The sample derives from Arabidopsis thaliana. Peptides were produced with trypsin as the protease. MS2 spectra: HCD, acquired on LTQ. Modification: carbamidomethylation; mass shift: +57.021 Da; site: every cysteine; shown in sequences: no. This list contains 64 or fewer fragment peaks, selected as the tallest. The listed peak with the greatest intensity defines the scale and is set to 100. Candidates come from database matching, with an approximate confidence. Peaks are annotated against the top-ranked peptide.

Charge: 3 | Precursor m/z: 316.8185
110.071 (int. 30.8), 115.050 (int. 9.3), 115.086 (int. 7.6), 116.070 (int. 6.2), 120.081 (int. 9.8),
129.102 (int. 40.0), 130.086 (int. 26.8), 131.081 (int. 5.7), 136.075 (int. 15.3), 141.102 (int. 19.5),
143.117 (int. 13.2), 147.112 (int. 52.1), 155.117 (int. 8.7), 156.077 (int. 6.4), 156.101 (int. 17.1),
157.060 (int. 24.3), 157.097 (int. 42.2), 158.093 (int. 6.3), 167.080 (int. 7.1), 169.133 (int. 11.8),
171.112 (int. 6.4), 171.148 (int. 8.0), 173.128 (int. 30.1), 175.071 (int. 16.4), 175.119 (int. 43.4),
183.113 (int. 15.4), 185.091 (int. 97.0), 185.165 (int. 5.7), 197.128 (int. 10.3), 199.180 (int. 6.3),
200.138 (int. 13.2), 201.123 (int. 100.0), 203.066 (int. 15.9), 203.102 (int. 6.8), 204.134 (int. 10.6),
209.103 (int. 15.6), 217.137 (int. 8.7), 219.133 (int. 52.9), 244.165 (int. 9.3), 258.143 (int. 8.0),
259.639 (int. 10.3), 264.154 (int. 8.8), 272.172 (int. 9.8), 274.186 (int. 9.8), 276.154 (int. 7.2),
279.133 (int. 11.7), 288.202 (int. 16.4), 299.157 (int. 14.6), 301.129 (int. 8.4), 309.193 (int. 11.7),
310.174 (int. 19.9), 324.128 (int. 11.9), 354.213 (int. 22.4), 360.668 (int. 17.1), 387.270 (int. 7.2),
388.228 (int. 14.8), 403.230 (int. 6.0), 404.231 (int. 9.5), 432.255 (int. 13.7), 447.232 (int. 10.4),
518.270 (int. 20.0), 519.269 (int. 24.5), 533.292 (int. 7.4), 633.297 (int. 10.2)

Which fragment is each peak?
* 110.071 = immonium H
* 129.102 = y1-H2O
* 130.086 = y1-NH3
* 136.075 = immonium Y
* 147.112 = y1
* 201.123 = a2
* 259.639 = y4²⁺
* 310.174 = y2
* 324.128 = int(DAH)
* 360.668 = y6²⁺
* 447.232 = y3
* 518.270 = y4
* 633.297 = y5

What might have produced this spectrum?
DISDAHYK
Probability correct: 99%

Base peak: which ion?
m/z: 201.123 | Ion: a2 | Description: the first 2 residues (DI), charge 1+, minus CO

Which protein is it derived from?
Glutamine synthetase, chloroplastic/mitochondrial (GLN2, Q43127), residues 228 to 235; it is shared, with other genes numbering 2.